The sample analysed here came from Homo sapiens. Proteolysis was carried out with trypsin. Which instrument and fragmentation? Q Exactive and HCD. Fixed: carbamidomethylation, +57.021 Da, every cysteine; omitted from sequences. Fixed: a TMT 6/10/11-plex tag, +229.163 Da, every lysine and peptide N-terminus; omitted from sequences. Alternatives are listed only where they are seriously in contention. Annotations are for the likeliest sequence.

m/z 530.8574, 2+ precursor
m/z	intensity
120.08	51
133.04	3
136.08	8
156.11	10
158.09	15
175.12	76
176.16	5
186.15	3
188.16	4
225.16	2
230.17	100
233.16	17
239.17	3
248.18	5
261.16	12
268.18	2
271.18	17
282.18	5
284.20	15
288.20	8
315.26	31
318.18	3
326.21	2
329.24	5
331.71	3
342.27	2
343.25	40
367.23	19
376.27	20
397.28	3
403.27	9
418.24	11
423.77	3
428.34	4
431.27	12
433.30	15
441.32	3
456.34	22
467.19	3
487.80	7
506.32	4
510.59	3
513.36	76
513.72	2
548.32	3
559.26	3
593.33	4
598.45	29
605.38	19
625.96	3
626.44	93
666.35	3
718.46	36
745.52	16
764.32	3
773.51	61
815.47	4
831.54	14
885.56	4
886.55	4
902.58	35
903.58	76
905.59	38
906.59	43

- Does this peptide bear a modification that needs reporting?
  No, nothing to report.

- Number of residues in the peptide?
  7 residues.

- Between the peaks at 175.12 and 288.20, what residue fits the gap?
  The distance between the peaks is 113.08, which fits the residue mass of leucine or isoleucine (L/I), 113.08.

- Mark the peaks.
  175.12 is y_1, 288.20 is y_2, 605.38 is y_5, 718.46 is y_6, 343.25 is b_1, 456.34 is b_2, 513.36 is b_3, 626.44 is b_4, 773.51 is b_5, 158.09 is y_1-NH3, 271.18 is y_2-NH3, 418.24 is y_3-NH3, 315.26 is a_1, 428.34 is a_2, 598.45 is a_4, 745.52 is a_5, 233.16 is internal LF-CO, 261.16 is internal LF, 284.20 is internal LGL, 318.18 is internal GLF, 431.27 is internal LGLF, 120.08 is immonium F, 230.17 is intact tag

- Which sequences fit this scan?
  ILGLFIR
Conf.: 0.95
Next best: none close

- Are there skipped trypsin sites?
  No.

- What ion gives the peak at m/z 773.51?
  You are looking at b_5 at m/z 773.51, which corresponds to the first 5 residues (ILGLF), charge 1+.